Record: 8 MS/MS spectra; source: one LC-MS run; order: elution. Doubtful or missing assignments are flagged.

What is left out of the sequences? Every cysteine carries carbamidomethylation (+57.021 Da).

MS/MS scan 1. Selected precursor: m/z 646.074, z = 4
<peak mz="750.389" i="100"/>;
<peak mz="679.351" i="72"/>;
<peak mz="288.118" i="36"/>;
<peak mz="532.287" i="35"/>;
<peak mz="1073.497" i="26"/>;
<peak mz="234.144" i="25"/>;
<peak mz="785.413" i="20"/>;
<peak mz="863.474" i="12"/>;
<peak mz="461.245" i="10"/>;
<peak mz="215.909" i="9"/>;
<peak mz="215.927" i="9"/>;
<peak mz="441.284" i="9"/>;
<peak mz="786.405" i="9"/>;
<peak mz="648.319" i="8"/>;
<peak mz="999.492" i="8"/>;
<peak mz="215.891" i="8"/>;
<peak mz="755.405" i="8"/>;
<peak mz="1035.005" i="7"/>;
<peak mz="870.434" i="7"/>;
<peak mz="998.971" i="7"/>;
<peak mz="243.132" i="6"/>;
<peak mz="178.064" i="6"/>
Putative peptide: TGEILATSQRPSFNSDTKEGLDSK (uncertain, 60%)
Observed mass: 2580.267 Da
What each peak is: 234.144 -> y2 | 648.319 -> y6 | 998.971 -> y18 2+ | 288.118 -> b3 | 755.405 -> b8-H2O | 786.405 -> b15-H2O 2+

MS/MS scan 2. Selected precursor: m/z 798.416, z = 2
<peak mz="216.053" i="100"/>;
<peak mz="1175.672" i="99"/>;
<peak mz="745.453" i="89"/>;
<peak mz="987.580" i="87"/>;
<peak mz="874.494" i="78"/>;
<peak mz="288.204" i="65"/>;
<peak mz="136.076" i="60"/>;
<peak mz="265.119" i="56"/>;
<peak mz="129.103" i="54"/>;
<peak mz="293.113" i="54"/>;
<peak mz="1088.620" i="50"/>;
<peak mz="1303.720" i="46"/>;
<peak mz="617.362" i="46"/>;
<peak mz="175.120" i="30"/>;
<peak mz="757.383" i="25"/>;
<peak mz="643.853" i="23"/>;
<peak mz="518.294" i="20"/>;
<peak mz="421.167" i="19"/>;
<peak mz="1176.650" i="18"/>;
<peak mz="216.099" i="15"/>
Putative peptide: YEQSTLEKVTELR (secure, 99%)
Chemical formula: C69H114N18O25
Calculated monoisotopic mass: 1594.8203 Da
Species: Streptococcus mutans
Observed mass: 1594.817 Da
What each peak is: 175.120 -> y1 | 288.204 -> y2 | 518.294 -> y4 | 617.362 -> y5 | 745.453 -> y6 | 874.494 -> y7 | 987.580 -> y8 | 1088.620 -> y9 | 1175.672 -> y10 | 1303.720 -> y11 | 293.113 -> b2 | 421.167 -> b3 | 643.853 -> y11-NH3 2+ | 265.119 -> a2 | 216.099 -> int(QS) | 136.076 -> imm Y

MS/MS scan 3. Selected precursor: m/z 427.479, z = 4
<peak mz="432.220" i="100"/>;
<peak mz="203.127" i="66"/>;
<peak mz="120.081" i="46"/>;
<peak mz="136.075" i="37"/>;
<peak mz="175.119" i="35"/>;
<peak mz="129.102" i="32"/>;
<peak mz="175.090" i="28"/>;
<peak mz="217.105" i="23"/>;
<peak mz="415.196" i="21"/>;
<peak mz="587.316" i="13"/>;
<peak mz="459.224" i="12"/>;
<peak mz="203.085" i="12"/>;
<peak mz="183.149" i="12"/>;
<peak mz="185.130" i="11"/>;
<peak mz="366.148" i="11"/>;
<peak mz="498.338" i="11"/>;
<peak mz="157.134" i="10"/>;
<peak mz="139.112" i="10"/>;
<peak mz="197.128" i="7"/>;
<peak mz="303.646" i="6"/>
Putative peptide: MAYLKPVFDPIQER (probable, 90%)
Chemical formula: C79H123N19O21S
Calculated monoisotopic mass: 1705.8862 Da
Species: Streptococcus mutans
Observed mass: 1705.887 Da
What each peak is: 175.119 -> y1 | 432.220 -> y3 | 203.085 -> b2 | 366.148 -> b3 | 415.196 -> y3-NH3 | 175.090 -> a2 | 197.128 -> int(PV) | 459.224 -> int(PVFD) | 120.081 -> imm F | 136.075 -> imm Y

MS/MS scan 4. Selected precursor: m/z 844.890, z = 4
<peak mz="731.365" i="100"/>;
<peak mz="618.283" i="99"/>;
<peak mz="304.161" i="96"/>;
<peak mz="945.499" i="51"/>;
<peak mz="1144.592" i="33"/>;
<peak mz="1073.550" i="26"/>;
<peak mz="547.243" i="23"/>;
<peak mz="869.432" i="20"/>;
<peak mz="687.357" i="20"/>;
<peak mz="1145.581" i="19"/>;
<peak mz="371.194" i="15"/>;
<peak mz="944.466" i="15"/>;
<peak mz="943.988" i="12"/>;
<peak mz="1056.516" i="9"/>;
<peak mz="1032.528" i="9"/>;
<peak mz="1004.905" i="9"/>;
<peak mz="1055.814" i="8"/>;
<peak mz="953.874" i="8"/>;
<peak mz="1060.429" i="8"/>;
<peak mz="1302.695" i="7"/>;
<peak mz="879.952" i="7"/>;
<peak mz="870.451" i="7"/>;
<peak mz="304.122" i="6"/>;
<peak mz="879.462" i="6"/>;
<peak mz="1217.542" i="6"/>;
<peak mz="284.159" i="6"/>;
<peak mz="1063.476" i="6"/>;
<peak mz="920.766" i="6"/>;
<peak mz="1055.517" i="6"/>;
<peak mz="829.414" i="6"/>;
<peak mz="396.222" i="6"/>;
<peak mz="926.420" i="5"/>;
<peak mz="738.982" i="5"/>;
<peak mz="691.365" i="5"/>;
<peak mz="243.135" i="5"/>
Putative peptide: [+42.0106]-GCLLCYNQAM[+15.9949]DKKTLIQTFYDHADQER (uncertain, 50%); alternatively GCLLCYNQAM[+15.9949]DK[+42.0106]KTLIQTFYDHADQER (outside chance, 5%)
These differ only in where the modification sits.
Observed mass: 3375.531 Da
What each peak is, taking the likeliest candidate: 304.161 -> y2 | 547.243 -> y4 | 618.283 -> y5

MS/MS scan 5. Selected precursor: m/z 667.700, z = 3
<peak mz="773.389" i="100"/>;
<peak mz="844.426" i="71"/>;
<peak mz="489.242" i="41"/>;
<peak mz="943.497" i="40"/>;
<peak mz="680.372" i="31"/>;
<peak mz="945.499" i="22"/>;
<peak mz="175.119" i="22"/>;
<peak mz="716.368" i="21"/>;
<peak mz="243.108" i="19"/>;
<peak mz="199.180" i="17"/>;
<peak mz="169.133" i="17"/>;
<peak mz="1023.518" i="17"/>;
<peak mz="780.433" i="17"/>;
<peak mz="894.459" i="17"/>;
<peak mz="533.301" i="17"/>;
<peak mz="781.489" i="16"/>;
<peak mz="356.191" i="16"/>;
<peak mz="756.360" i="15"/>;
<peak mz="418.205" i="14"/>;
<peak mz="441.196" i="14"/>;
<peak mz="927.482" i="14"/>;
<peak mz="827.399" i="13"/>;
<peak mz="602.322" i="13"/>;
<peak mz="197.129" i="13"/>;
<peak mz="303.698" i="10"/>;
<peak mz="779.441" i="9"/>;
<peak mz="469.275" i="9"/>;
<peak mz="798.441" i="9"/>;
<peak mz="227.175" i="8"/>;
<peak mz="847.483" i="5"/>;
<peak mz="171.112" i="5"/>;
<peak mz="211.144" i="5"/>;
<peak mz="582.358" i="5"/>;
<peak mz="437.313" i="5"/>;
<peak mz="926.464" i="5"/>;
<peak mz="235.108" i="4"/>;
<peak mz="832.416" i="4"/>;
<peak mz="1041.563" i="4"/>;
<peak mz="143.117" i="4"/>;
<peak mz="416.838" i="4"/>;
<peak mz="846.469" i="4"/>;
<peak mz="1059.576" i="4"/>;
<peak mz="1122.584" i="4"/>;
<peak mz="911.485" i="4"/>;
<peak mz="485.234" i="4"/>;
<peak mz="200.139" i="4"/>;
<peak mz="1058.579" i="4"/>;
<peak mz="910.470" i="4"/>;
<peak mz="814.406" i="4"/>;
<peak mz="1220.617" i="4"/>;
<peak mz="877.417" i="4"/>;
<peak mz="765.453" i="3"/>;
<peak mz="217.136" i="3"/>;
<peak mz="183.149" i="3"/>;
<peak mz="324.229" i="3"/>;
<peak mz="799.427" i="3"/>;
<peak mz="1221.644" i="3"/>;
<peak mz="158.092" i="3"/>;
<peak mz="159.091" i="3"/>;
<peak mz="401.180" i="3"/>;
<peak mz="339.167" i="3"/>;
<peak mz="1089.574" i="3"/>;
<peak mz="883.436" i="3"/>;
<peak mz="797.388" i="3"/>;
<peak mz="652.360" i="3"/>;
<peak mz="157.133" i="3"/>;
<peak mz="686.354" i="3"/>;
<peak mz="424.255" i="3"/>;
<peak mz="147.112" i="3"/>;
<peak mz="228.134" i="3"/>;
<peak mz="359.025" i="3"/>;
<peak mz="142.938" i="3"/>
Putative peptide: ILNQIESFIVAGNLANER (secure, 99%)
Chemical formula: C88H145N25O28
Calculated monoisotopic mass: 2000.0691 Da
Species: Streptococcus mutans
Observed mass: 2000.078 Da
What each peak is: 175.119 -> y1 | 418.205 -> y3 | 489.242 -> y4 | 602.322 -> y5 | 716.368 -> y6 | 773.389 -> y7 | 844.426 -> y8 | 943.497 -> y9 | 227.175 -> b2 | 469.275 -> b4 | 582.358 -> b5 | 798.441 -> b7 | 945.499 -> b8 | 1058.579 -> b9 | 158.092 -> y1-NH3 | 401.180 -> y3-NH3 | 756.360 -> y7-NH3 | 827.399 -> y8-NH3 | 926.464 -> y9-NH3 | 780.433 -> b7-H2O | 927.482 -> b8-H2O | 1041.563 -> b9-NH3 | 199.180 -> a2 | 143.117 -> int(VA-CO) | 171.112 -> int(VA) | 200.139 -> int(LN-CO) | 228.134 -> int(LN) | 235.108 -> int(SF) | 243.108 -> int(NQ) | 356.191 -> int(LNQ) | 485.234 -> int(NQIE) | 1059.576 -> b9 13C

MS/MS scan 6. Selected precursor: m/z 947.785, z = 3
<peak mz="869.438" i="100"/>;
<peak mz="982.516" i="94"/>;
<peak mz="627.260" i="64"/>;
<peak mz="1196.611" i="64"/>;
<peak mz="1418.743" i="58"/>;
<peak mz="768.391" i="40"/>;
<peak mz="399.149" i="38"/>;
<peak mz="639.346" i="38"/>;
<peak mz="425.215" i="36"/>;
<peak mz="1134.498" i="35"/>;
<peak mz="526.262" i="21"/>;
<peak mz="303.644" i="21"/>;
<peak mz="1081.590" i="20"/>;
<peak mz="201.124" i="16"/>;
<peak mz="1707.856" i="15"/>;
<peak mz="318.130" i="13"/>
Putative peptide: ENGLVCSPGGYPGEDIDVLTELTYSR (probable, 90%)
Chemical formula: C122H189N31O45S
Calculated monoisotopic mass: 2840.3175 Da
Species: Streptococcus mutans
Observed mass: 2840.333 Da
What each peak is: 425.215 -> y3 | 526.262 -> y4 | 639.346 -> y5 | 768.391 -> y6 | 869.438 -> y7 | 982.516 -> y8 | 1081.590 -> y9 | 1196.611 -> y10 | 1707.856 -> y15 | 1134.498 -> b11 | 399.149 -> int(PGED) | 627.260 -> int(PGEDID)

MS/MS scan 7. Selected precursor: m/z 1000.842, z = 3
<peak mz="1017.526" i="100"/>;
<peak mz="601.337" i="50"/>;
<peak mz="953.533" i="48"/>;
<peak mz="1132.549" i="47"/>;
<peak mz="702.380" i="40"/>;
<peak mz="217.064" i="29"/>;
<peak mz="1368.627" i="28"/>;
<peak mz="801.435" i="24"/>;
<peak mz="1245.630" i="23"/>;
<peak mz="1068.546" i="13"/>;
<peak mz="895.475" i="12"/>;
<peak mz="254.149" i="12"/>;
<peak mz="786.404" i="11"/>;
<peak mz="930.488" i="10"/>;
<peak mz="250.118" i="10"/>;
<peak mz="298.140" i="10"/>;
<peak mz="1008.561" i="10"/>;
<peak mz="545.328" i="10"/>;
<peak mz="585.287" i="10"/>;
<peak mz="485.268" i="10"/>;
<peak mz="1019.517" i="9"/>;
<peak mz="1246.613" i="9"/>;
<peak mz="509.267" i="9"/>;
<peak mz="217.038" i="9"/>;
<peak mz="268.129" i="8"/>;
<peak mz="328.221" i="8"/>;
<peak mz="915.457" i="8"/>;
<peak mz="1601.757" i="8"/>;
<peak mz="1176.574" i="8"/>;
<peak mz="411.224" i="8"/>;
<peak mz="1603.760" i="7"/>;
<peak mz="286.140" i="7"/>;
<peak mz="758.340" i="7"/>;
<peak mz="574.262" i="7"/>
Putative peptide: ALSVNPEAILFDEPTSALDPEM[+15.9949]VGEVLK (probable, 90%)
Chemical formula: C133H214N30O46S
Calculated monoisotopic mass: 2999.5049 Da
Species: Streptococcus mutans
Observed mass: 2999.504 Da
What each peak is: 545.328 -> y5 | 1017.526 -> y9 | 509.267 -> y9 2+ | 1132.549 -> y10 | 1245.630 -> y11 | 485.268 -> b5 | 895.475 -> b9 | 1008.561 -> b10 | 1068.546 -> y10-CH4SO | 254.149 -> b3-H2O | 268.129 -> int(PTS-H2O) | 286.140 -> int(PTS) | 298.140 -> int(PEA) | 411.224 -> int(PEAI) | 585.287 -> int(PTSALD)

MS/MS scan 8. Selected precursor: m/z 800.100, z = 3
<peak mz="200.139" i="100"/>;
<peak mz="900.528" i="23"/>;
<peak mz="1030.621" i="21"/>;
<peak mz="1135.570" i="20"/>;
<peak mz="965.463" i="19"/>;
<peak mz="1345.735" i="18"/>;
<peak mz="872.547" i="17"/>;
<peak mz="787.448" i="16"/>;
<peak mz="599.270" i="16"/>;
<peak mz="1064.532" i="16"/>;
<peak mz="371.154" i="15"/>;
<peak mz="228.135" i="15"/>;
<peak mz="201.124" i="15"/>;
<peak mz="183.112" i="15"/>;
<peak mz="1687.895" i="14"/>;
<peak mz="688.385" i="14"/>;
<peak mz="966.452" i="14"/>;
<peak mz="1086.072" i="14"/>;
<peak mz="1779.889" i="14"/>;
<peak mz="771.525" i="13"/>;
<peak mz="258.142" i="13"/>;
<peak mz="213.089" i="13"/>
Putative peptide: KYGGFDSPIVAYSILVIADIEK (probable, 90%)
Chemical formula: C113H176N24O33
Calculated monoisotopic mass: 2397.2832 Da
Species: Streptococcus mutans
Observed mass: 2397.278 Da
What each peak is: 688.385 -> y6 | 787.448 -> y7 | 900.528 -> y8 | 965.463 -> b9 | 1064.532 -> b10 | 1135.570 -> b11 | 258.142 -> y2-H2O

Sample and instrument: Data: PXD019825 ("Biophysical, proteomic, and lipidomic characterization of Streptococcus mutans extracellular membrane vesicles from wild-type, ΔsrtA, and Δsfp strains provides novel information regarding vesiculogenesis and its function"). The sample material stems from Streptococcus mutans serotype C. Conditions of this sample: material: cytoplasmic membrane; medium: Terleckyj defined medium; genotype: srtA deletion. Digestion: trypsin. Run on Q Exactive HF.